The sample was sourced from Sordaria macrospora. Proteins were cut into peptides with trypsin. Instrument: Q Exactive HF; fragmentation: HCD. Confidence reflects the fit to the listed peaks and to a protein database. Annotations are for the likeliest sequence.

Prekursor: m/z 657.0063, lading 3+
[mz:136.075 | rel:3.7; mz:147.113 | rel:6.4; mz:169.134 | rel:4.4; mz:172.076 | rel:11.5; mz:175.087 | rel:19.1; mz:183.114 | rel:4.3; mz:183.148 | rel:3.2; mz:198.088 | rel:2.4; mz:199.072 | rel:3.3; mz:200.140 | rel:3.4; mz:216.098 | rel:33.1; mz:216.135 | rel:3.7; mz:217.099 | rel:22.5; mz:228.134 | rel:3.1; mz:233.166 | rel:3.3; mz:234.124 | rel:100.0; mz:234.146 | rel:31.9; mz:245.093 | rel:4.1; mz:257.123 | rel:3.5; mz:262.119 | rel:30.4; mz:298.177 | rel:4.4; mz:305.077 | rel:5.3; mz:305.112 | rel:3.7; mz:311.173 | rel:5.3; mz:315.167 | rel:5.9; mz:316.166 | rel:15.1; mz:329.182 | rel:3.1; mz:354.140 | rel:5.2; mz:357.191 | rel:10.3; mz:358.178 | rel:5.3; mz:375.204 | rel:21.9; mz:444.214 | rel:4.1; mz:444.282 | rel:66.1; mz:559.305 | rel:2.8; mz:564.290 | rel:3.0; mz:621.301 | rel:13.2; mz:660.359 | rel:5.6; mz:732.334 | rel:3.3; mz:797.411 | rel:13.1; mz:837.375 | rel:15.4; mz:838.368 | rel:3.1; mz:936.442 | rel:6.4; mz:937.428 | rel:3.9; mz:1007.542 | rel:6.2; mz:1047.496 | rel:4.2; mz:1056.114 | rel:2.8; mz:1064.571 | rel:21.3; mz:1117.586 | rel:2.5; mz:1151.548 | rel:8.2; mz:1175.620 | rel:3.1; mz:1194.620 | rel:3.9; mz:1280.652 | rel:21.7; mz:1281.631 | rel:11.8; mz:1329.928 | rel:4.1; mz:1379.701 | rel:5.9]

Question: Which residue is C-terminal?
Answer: Residue: lysine (K).

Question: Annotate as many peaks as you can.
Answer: y1 147.11 | y2 234.15 | y4 444.28 | y5 559.31 | y6 660.36 | y7 797.41 | y9 1007.54 | y10 1064.57 | y12 1280.65 | y13 1379.70 | b2 262.12 | b3 375.20 | y2-H2O 216.14 | y11-H2O 1175.62 | b2-NH3 245.09 | b3-H2O 357.19 | b3-NH3 358.18 | a2 234.12 | internal-SQ-H2O 198.09 | internal-QV-CO 200.14 | internal-SQ 216.10 | internal-QV 228.13 | internal-PLS 298.18 | internal-LSQ-H2O 311.17 | internal-SQV 315.17 | internal-LSQ 329.18 | internal-HTD 354.14

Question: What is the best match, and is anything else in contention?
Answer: NFLSQVSEGPLHTDPLSK (confident, 99%)

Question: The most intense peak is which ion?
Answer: m/z 234.124, ion a2, the first 2 residues (NF), charge 1+, minus CO.